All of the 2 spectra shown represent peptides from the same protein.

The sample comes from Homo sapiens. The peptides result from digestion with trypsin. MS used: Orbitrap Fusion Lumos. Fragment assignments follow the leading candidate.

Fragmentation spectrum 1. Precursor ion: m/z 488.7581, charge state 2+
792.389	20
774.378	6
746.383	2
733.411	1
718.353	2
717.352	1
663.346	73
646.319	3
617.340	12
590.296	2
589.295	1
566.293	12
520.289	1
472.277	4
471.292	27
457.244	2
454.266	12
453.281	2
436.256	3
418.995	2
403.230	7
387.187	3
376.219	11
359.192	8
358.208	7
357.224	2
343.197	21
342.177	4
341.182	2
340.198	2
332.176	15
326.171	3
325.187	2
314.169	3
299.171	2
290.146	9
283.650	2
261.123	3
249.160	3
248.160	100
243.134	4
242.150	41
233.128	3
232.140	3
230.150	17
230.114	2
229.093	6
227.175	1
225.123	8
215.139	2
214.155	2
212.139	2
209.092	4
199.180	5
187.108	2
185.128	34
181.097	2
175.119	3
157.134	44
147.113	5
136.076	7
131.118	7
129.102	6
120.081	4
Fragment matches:
* 175.119 = y1
* 290.146 = y2
* 403.230 = y3
* 566.293 = y4
* 283.650 = y4²⁺
* 663.346 = y5
* 332.176 = y5²⁺
* 792.389 = y6
* 185.128 = b2
* 314.169 = b3
* 646.319 = y5-NH3
* 774.378 = y6-H2O
* 157.134 = a2
* 136.076 = immonium Y
ID: ALEPYIS(fo)R
Confidence in the match: highly likely, 90%

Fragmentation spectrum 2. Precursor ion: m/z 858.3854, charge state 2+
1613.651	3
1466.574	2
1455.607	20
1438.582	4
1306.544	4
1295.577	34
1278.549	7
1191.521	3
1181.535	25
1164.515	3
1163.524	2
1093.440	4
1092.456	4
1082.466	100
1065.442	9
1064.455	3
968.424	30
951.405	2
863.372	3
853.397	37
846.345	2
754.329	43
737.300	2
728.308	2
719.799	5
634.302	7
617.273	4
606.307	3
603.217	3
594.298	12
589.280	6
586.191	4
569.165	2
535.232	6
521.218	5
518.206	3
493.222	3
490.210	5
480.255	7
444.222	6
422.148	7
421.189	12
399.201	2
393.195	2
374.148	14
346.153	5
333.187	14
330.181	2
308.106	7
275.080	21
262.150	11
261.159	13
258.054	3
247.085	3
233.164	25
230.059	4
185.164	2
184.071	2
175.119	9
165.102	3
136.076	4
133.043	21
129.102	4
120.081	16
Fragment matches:
* 175.119 = y1
* 262.150 = y2
* 333.187 = y3
* 480.255 = y4
* 594.298 = y5
* 754.329 = y6
* 853.397 = y7
* 968.424 = y8
* 1082.466 = y9
* 1181.535 = y10
* 1295.577 = y11
* 1455.607 = y12
* 728.308 = y12²⁺
* 261.159 = b2
* 421.189 = b3
* 535.232 = b4
* 634.302 = b5
* 863.372 = b7
* 737.300 = y6-NH3
* 951.405 = y8-NH3
* 1064.455 = y9-H2O
* 1065.442 = y9-NH3
* 1163.524 = y10-H2O
* 1164.515 = y10-NH3
* 1278.549 = y11-NH3
* 1438.582 = y12-NH3
* 719.799 = y12-NH3²⁺
* 518.206 = b4-NH3
* 617.273 = b5-NH3
* 846.345 = b7-NH3
* 233.164 = a2
* 393.195 = a3
* 606.307 = a5
* 247.085 = C(cam)N-CO internal
* 275.080 = C(cam)N internal
* 308.106 = FC(cam) internal
* 374.148 = C(cam)NV internal
* 422.148 = FC(cam)N internal
* 521.218 = FC(cam)NV internal
* 120.081 = immonium F
* 133.043 = immonium C(cam)
ID: LFC(cam)NVNDVC(cam)NFASR
Confidence in the match: almost certain, 99%

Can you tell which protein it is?
Collagen alpha-3(IV) chain (COL4A3, Q01955).